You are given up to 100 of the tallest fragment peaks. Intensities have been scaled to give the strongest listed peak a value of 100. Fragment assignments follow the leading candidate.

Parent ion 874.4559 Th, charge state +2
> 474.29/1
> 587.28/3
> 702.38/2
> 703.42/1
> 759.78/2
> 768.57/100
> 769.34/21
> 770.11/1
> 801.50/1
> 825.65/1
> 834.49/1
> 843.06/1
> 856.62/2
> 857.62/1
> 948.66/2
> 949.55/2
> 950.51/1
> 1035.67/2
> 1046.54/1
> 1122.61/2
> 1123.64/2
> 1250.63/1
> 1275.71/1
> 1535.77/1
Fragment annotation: {"y4+": 474.29, "y5+ +I": 587.28, "y6+ +D": 702.38, "y7+ +V": 801.50, "y14++": 768.57, "b10+": 1046.54, "y6+ 13C": 703.42}
Best candidate: VLPGMQSSFVDIGLER, 0.99
Mass error: -0.1 ppm
Share of listed intensity explained: 71%
Residues the ladder does not order: V1-L2, P3-F9, G13-R16

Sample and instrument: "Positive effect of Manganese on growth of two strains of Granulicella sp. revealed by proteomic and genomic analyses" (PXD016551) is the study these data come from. Sample from Granulicella sp. Conditions of this sample: strain: 5B5; genome: CP046444; material: cells (cytosolic protein extract); time: day 4 of growth; medium: PSYL5 medium. Digestion of the proteins employed trypsin. Instrument: LTQ Orbitrap Velos; fragmentation: CID. Fragments were measured at unit resolution, so match them within 0.5 m/z.